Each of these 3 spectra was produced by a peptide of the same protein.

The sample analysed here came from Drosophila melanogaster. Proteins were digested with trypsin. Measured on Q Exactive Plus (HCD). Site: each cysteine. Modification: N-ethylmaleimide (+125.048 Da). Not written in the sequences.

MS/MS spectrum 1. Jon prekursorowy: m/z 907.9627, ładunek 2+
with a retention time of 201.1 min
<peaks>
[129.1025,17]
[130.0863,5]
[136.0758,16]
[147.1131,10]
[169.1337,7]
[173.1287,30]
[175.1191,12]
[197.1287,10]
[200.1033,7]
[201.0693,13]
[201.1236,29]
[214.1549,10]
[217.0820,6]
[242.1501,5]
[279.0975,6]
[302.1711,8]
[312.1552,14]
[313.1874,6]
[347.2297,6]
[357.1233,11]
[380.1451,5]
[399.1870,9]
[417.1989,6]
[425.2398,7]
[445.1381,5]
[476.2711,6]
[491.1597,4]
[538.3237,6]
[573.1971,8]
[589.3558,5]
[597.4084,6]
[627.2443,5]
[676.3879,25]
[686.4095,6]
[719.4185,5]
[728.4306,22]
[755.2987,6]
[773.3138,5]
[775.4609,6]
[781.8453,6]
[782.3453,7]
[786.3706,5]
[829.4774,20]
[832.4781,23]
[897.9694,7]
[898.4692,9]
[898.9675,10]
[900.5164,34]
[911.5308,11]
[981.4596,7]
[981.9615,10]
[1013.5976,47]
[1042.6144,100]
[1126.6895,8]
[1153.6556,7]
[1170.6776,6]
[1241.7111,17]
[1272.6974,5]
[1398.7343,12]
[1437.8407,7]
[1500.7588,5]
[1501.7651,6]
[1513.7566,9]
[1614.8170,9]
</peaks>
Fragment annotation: y1+ +K at 147.1131 | y3+ +SL at 347.2297 | y4+ +E at 476.2711 | y5+ +L at 589.3558 | y6+ +S at 676.3879 | y7+ +V at 775.4609 | y8+ +G at 832.4781 | y10+ +PL at 1042.6144 | y11+ +Q at 1170.6776 | y12+ +C at 1398.7343 | y13+ +D at 1513.7566 | y14+ +T at 1614.8170 | b2+ +SL at 201.1236 | b3+ +T at 302.1711 | b4+ +D at 417.1989 | b6+ +CQ at 773.3138 | y1-H2O+ at 129.1025 | y1-NH3+ at 130.0863 | y11-NH3+ at 1153.6556 | b4-H2O+ at 399.1870 | b5-H2O+ at 627.2443 | b6-H2O+ at 755.2987 | a2+ at 173.1287 | p-H2O++ at 898.9675 | internal TD at 217.0820 | internal CQ at 357.1233 | internal TDC at 445.1381 | internal TDCQ at 573.1971
Likeliest peptide: SLTDCQPLGVSLESLK
Confidence: confident, 99%
Apparently also in the isolation window: QAICFDVGQEPLLVR (2+), giving y1+ at 175.1191 | b2+ at 200.1033 | b3+ at 313.1874 | y5+ at 597.4084 | y8+ at 911.5308 | y11+ at 1272.6974 | y12+ at 1500.7588

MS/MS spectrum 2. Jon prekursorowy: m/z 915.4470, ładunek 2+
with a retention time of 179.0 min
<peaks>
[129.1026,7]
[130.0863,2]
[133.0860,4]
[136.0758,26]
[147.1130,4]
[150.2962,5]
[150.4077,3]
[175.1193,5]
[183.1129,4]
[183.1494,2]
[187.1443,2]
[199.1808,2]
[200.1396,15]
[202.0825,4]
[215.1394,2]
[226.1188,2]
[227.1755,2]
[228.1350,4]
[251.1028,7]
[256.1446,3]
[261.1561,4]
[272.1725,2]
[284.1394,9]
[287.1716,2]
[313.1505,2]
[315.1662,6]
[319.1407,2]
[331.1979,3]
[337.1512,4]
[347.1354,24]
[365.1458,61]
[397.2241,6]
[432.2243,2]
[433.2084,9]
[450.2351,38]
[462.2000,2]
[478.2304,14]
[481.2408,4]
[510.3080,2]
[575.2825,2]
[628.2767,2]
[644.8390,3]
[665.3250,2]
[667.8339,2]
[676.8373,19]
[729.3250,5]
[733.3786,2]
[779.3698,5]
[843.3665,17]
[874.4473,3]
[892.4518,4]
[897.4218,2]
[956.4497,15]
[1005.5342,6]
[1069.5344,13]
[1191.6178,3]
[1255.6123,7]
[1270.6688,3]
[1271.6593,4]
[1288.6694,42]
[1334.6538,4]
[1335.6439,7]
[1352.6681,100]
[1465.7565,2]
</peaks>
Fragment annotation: y1+ +K at 147.1130 | y2+ +N at 261.1561 | y4+ +GY at 481.2408 | y5+ +M[Oxidation] at 628.2767 | y6+ +T at 729.3250 | y7+ +N at 843.3665 | y8+ +I at 956.4497 | y9+ +L at 1069.5344 | y10+ +W at 1255.6123 | y11+ +P at 1352.6681 | y11++ at 676.8373 | y12+ +I at 1465.7565 | y12++ at 733.3786 | b2+ +YS at 251.1028 | b3+ +N at 365.1458 | b4+ +I at 478.2304 | b5+ +P at 575.2825 | b7+ +WL at 874.4473 | y1-H2O+ at 129.1026 | y1-NH3+ at 130.0863 | y6-CH4SO+ at 665.3250 | y7-CH4SO+ at 779.3698 | y8-CH4SO+ at 892.4518 | y9-CH4SO+ at 1005.5342 | y10-CH4SO+ at 1191.6178 | y11-CH4SO+ at 1288.6694 | y11-H2O+ at 1334.6538 | y11-NH3+ at 1335.6439 | y11-CH4SO++ at 644.8390 | y11-H2O++ at 667.8339 | b3-H2O+ at 347.1354 | a3+ at 337.1512 | a4+ at 450.2351 | internal LI-CO at 199.1808 | internal NI-CO at 200.1396 | internal SN at 202.0825 | internal LI at 227.1755 | internal NI at 228.1350 | internal PW-CO at 256.1446 | internal PW at 284.1394 | internal SNI at 315.1662 | internal IPW at 397.2241 | internal IPWL at 510.3080 | imm. Y at 136.0758
Likeliest peptide: YSNIPWLINTM[Oxidation]GYNK
Confidence: confident, 99%

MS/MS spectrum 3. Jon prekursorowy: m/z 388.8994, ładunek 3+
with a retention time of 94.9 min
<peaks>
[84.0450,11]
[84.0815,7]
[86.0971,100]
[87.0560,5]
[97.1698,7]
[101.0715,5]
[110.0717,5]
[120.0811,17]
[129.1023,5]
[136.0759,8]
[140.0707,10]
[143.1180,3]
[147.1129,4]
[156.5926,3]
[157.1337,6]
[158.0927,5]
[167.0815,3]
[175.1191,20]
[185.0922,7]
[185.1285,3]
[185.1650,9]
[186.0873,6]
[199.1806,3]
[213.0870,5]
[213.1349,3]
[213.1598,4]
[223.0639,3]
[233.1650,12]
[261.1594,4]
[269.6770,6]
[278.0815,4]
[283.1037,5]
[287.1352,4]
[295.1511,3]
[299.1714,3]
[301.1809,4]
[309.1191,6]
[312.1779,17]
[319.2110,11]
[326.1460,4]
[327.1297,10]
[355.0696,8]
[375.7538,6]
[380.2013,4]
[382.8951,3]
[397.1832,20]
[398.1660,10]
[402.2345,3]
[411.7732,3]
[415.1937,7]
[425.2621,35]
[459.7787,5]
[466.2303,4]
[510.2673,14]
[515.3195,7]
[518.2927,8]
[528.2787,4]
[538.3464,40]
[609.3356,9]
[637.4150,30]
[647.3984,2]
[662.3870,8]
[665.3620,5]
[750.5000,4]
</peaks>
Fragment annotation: y1+ +R at 175.1191 | y2+ +H at 312.1779 | y2++ at 156.5926 | y3+ +L at 425.2621 | y3++ at 213.1349 | y4+ +L at 538.3464 | y4++ at 269.6770 | y5+ +V at 637.4150 | y5++ at 319.2110 | y6+ +I at 750.5000 | y6++ at 375.7538 | b4+ at 415.1937 | b5+ +I at 528.2787 | y1-NH3+ at 158.0927 | y2-NH3+ at 295.1511 | y8-NH3++ at 459.7787 | b2-NH3+ at 213.0870 | b3-H2O+ at 326.1460 | b3-NH3+ at 327.1297 | b4-H2O+ at 397.1832 | b4-NH3+ at 398.1660 | b5-H2O+ at 510.2673 | b6-H2O+ at 609.3356 | a1+ at 101.0715 | p-H2O+++ at 382.8951 | internal AI-CO at 157.1337 | internal AI at 185.1285 | internal IV-CO at 185.1650 | internal NA at 186.0873 | internal IV at 213.1598 | internal TNA at 287.1352 | internal NAI at 299.1714 | imm. Q-NH3 at 84.0450 | imm. L/I at 86.0971 | imm. N at 87.0560 | imm. H at 110.0717
Likeliest peptide: QTNAIVLLHR
Confidence: confident, 99%

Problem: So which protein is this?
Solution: Polynucleotide 5'-hydroxyl-kinase NOL9 (CG8414, A1ZA92).

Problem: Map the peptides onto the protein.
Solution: QTNAIVLLHR (559-568), YSNIPWLINTMGYNK (736-750), SLTDCQPLGVSLESLK (854-869).

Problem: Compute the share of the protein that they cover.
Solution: Coverage: 41 of 995 residues, 4%.